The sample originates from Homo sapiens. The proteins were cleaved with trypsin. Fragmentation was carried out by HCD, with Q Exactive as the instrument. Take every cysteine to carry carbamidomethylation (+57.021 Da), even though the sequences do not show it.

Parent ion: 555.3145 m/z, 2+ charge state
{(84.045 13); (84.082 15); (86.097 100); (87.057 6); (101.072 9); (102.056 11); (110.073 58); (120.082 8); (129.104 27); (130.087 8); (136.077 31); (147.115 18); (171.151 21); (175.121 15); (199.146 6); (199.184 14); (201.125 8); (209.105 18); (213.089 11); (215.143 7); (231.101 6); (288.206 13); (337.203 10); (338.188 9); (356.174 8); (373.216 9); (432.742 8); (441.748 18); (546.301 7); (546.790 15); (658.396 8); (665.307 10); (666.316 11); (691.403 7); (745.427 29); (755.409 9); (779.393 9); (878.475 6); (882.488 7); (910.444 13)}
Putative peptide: GGLHSLQEIR, high, 99%
Modifications: none; Elemental formula: C47H80N16O15; Monoisotopic mass: 1108.5989 Da; Mass error: +14.0 ppm; Bonds covered: 5 of 9; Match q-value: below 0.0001; Organism: Homo sapiens; Precursor neutral mass: 1108.614 Da; Order not shown by the fragments: G1-L3, L6-E8
Fragment assignments: y1 175.121, y2 288.206, y5 658.396, y6 745.427, y6^2 373.216, y7 882.488, y7^2 441.748, y7-H2O^2 432.742, b7-H2O^2 338.188, a2 87.057, internal SL 201.125, imm. E-H2O 84.045, imm. L/I 86.097, imm. Q 101.072, imm. E 102.056, imm. H 110.073